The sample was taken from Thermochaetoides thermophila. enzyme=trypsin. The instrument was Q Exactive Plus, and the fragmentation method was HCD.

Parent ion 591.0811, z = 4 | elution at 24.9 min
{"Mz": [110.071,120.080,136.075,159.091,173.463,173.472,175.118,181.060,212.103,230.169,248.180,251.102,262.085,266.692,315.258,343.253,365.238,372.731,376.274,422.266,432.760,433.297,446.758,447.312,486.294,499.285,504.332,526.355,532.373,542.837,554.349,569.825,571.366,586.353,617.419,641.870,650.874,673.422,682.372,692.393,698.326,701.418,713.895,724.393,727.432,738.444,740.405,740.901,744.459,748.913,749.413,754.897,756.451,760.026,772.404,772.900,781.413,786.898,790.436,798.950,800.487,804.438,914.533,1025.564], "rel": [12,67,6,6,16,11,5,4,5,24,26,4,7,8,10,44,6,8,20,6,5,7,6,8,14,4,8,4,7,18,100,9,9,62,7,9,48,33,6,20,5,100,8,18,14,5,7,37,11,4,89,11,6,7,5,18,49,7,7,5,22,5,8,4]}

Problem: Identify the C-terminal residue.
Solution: It is lysine (K).

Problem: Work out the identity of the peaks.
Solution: 376.27 y1 +K[+229.1629], 532.37 y2 +R, 266.69 y2²⁺, 744.46 y4 +PD, 372.73 y4²⁺, 422.27 y5²⁺ +V, 486.29 y6²⁺ +Q, 542.84 y7²⁺ +L, 586.35 y8²⁺ +S, 650.87 y9²⁺ +E, 724.39 y10²⁺ +M[+15.9949], 781.41 y11²⁺ +N, 343.25 b1 +[+229.1629]-I, 554.35 b3 +PN, 701.42 b4 +F, 800.49 b5 +V, 914.53 b6 +N, 727.43 y4-NH3, 641.87 y9-H2O²⁺, 692.39 y10-CH4SO²⁺, 749.41 y11-CH4SO²⁺, 772.40 y11-H2O²⁺, 772.90 y11-NH3²⁺, 315.26 a1, 526.36 a3, 673.42 a4, 212.10 int. PN, 262.09 int. NM[+15.9949], 120.08 imm F, 230.17 intact tag

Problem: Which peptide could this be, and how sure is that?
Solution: [+229.1629]-IPNFVNM[+15.9949]ESLQVPDRK[+229.1629] (near certain)

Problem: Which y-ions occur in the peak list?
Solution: y1, y2, y4, y5, y6, y7, y8, y9, y10 and y11.